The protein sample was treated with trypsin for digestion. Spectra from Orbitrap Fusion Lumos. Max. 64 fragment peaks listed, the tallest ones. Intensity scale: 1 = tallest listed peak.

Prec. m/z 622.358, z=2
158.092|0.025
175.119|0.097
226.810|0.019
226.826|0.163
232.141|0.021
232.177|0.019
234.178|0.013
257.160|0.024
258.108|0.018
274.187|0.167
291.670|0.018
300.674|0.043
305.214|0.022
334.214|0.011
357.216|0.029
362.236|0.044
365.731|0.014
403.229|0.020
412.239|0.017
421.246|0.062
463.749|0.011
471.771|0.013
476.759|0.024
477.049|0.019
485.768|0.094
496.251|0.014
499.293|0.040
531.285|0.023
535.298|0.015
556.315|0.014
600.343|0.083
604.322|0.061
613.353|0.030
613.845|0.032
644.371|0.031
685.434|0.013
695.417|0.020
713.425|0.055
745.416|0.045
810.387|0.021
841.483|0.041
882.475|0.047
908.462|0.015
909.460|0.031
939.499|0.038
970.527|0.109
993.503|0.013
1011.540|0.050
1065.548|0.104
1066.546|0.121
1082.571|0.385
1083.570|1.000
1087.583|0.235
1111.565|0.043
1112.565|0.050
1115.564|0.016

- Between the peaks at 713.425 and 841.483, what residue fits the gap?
  The gap is 128.058, which matches glutamine (Q), residue mass 128.059.

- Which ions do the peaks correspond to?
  [(175.119, "y1"), (274.187, "y2"), (403.229, "y3"), (531.285, "y4"), (644.371, "y5"), (745.416, "y6"), (882.475, "y7"), (362.236, "b1"), (499.293, "b2"), (600.343, "b3"), (713.425, "b4"), (357.216, "b4^2"), (841.483, "b5"), (421.246, "b5^2"), (970.527, "b6"), (485.768, "b6^2"), (535.298, "b7^2"), (158.092, "y1-NH3"), (257.160, "y2-NH3"), (695.417, "b4-H2O"), (412.239, "b5-H2O^2"), (476.759, "b6-H2O^2"), (685.434, "a4"), (613.353, "precursor-H2O^2"), (613.845, "precursor-NH3^2"), (305.214, "cleaved tag")]

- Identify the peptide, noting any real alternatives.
  [+304.2071]-GHTIQEVR (prob. 99%)